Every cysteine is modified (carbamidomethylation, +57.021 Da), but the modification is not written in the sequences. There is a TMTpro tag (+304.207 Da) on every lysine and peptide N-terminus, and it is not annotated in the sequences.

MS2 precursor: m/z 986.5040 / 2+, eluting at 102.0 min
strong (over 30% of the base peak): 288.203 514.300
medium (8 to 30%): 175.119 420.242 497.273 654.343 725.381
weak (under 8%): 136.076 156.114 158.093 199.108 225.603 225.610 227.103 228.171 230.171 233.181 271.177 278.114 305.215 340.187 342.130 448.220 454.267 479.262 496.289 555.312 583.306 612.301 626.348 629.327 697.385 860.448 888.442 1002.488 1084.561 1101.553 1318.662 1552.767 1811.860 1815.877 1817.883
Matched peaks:
  175.119 y1 +R
  288.203 y2 +L
  514.300 y4 +PE
  629.327 y5 +D
  1084.561 y9
  1318.662 y11 +AY
  1552.767 y13 +YA
  420.242 b1 +D
  583.306 b2 +Y
  654.343 b3 +A
  725.381 b4 +A
  888.442 b5 +Y
  1002.488 b6 +N
  1101.553 b7 +V
  158.093 y1-NH3
  271.177 y2-NH3
  496.289 y4-H2O
  497.273 y4-NH3
  612.301 y5-NH3
  555.312 a2
  626.348 a3
  697.385 a4
  860.448 a5
  199.108 internal PE-CO
  227.103 internal PE
  278.114 internal YN
  340.187 internal PEL
  342.130 internal EDP
  448.220 internal AYNV
  136.076 imm. Y
  305.215 tag ion
Peptide candidates:
- DYAAYNVLEDPELR, 99%
Modified residues: only the fixed ones; Theoretical neutral mass: 1970.9910 Da; Cleavages seen: 11 of 13; Taxon: Rattus norvegicus; Neutral mass: 1970.993 Da

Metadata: The sample is from Rattus norvegicus. Conditions of this sample: material: whole brain. The peptides result from digestion with trypsin. How were the spectra acquired? On Orbitrap Fusion, using HCD.